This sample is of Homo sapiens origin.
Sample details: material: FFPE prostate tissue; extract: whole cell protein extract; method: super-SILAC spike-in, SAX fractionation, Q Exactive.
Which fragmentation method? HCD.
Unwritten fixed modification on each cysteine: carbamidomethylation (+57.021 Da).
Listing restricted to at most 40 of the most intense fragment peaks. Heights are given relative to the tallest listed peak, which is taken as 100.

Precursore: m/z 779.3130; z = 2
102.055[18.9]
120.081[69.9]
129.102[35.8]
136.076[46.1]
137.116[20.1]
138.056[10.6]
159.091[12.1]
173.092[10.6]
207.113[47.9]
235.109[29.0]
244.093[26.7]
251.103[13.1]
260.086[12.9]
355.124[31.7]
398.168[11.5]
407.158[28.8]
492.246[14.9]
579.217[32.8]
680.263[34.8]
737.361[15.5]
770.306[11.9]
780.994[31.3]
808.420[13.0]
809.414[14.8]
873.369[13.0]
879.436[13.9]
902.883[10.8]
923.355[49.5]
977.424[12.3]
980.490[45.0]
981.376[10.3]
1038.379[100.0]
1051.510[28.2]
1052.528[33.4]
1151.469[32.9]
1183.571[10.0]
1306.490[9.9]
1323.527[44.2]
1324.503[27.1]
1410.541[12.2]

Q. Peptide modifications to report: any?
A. No, none to report.

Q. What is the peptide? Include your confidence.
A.
1. FSGDLDDQTCRED	firm

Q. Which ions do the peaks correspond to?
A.
mz,ion
1038.379,y8
120.081,imm(F)
923.355,y7
207.113,a2
1323.527,y11
680.263,y5
1151.469,y9
579.217,y4
235.109,b2
407.158,b4
244.093,int(DQ)
102.055,imm(E)
260.086,int(SGD)
1410.541,y12
770.306,precursor-H2O(2+)
1306.490,y11-NH3

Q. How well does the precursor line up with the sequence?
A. The m/z should be 779.3097 in theory, so the error is +4.2 ppm.

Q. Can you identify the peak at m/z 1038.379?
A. The signal at m/z 1038.379 is annotated y8: the last 8 residues (DDQTCRED), charge 1+.

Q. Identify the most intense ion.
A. For m/z 1038.379, the assignment is y8: the last 8 residues (DDQTCRED), charge 1+.

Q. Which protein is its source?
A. Lupus La protein (SSB, P05455), residues 236 to 248.